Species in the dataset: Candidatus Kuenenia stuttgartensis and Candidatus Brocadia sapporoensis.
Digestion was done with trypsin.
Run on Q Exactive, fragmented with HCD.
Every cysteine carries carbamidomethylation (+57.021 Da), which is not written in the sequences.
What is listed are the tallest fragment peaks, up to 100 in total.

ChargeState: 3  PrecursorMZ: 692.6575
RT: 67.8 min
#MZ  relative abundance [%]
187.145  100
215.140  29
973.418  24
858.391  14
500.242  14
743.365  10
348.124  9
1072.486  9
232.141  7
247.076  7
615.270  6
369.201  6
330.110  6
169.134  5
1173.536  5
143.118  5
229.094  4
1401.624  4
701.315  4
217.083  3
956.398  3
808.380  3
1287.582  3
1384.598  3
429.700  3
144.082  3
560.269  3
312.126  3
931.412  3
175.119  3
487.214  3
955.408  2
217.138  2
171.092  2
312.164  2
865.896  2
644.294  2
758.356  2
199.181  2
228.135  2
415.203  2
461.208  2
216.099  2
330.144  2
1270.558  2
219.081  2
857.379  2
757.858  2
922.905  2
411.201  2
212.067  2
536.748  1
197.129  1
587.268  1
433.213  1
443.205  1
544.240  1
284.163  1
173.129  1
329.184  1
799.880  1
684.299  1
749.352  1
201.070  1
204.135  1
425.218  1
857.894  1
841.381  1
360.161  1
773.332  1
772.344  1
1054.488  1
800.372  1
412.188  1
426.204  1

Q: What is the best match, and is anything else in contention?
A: TLMDTINNTVN(deam)DKDMHGR
Chance of being right: 0.99

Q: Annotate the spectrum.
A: y1 = 175.119, a2 = 187.145, b2-H2O = 197.129, b2 = 215.140, internal NT = 216.099, internal DT = 217.083, internal MD-CO = 219.081, internal IN = 228.135, internal NN = 229.094, y2 = 232.141, internal MD = 247.076, internal TIN = 329.184, internal NNT = 330.144, internal MDT = 348.124, internal LMD = 360.161, y3 = 369.201, y7^2 = 429.700, a4 = 433.213, b4 = 461.208, y8^2 = 487.214, y4 = 500.242, y9^2 = 536.748, y10^2 = 587.268, y5 = 615.270, y11^2 = 644.294, y12^2 = 701.315, y6 = 743.365, y13-NH3^2 = 749.352, y13^2 = 757.858, y13^2 13C = 758.356, y14^2 = 808.380, y15-NH3^2 = 857.379, y7 = 858.391, y15^2 = 865.896, y16^2 = 931.412, y8-H2O = 955.408, y8-NH3 = 956.398, y8 = 973.418, y9 = 1072.486, y10 = 1173.536, y11-NH3 = 1270.558, y11 = 1287.582, y12-NH3 = 1384.598, y12 = 1401.624